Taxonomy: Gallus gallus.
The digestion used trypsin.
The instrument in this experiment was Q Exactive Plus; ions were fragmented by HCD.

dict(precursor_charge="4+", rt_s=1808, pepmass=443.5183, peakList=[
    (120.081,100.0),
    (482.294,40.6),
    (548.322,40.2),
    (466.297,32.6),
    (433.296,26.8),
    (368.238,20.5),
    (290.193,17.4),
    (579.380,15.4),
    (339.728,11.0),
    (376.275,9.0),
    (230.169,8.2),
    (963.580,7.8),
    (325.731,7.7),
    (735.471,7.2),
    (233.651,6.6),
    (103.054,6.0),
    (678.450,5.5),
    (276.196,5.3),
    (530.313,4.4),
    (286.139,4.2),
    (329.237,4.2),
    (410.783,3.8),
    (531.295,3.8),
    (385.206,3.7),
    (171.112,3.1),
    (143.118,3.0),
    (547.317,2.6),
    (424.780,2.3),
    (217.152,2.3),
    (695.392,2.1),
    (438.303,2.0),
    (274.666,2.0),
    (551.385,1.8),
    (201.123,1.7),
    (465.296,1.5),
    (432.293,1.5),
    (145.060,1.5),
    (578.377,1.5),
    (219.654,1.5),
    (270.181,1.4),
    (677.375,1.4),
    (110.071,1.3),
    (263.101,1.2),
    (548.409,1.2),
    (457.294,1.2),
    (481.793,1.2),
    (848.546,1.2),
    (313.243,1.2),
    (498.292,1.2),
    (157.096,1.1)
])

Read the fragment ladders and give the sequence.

The neutral mass is 1770.044 Da for the 4+ precursor at m/z 443.5183.

y series | from C-terminus | start H2O + H+ (19.018):
y1 376.275: +357.257 = K(+229.16)
y2 433.296: +57.021 = G
y3 548.322: +115.026 = maybe D
y4 695.392: +147.070 = F
Last y ion to whole peptide (MH+): 1075.66 = residues not identified by this step

b ladder from the N-terminus, baseline proton = 1.007:
b1 329.237: +328.230 = V with the terminal +229.16
b2 466.297: +137.060 = H
b3 579.380: +113.083 = L/I
b4 678.450: +99.070 = V
b5 735.471: +57.021 = G
b6 848.546: +113.075 = L/I
b7 963.580: +115.034 = D

b 963.580 plus y 695.392 differs from the neutral mass plus two protons by 113.09 = L/I

That gives [+229.1629]-VHLVGLDLF<gap 115.026>GK[+229.1629]; these steps do not settle the rest. I and L are not distinguished.

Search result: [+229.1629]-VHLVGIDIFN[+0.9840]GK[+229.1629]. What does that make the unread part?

Gap 115.026 -> N[+0.9840] (115.027)
Peptide mass: 1770.045 Da (calculated).

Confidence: confident
Peak annotations: Imm-H (110.07), Imm-F (120.08), internal GI-CO (143.12), internal VG (157.10), internal GI (171.11), y2^2 (217.15), intact tag (230.17), b2^2 (233.65), internal FN[+0.9840] (263.10), internal LVG (270.18), y3^2 (274.67), internal GID (286.14), b3^2 (290.19), b1 (329.24), b4^2 (339.73), b5^2 (368.24), y1 (376.28), internal VGID (385.21), b6^2 (424.78), y2 (433.30), a2 (438.30), b2 (466.30), b7^2 (482.29), y3-H2O (530.31), y3-NH3 (531.30), y3 (548.32), a3 (551.39), b3 (579.38), y4-H2O (677.38), b4 (678.45), y4 (695.39), b5 (735.47), b6 (848.55), b7 (963.58)